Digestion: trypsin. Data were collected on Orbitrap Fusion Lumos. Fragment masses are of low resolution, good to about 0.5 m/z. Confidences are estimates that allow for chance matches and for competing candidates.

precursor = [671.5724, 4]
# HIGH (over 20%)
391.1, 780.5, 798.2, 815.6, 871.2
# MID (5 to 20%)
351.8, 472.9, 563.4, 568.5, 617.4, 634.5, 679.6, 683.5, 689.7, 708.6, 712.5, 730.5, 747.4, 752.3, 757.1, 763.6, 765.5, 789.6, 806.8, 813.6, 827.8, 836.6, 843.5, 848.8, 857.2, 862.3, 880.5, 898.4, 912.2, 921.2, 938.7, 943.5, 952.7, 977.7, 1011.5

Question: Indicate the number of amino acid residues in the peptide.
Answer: It has 23 residues.

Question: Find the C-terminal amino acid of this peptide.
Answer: Lysine (K).

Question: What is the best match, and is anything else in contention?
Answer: DVKNC[Carbamidomethyl]IIWGNHSSTQYPDVNHAK
Reliability: 0.99

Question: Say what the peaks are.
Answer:
- y7²⁺, 391.1
- y5, 568.5
- b5, 617.4
- y6, 683.5
- b6-H2O, 712.5
- b6, 730.5
- y7, 780.5
- b14²⁺, 806.8
- b7, 843.5
- y22³⁺, 857.2
- b15²⁺, 871.2
- y16-H2O²⁺, 912.2
- y16²⁺, 921.2
- y8, 943.5
- b16²⁺, 952.7
- y17²⁺, 977.7

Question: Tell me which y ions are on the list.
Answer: y5, y6, y7, y8, y16, y17 and y22.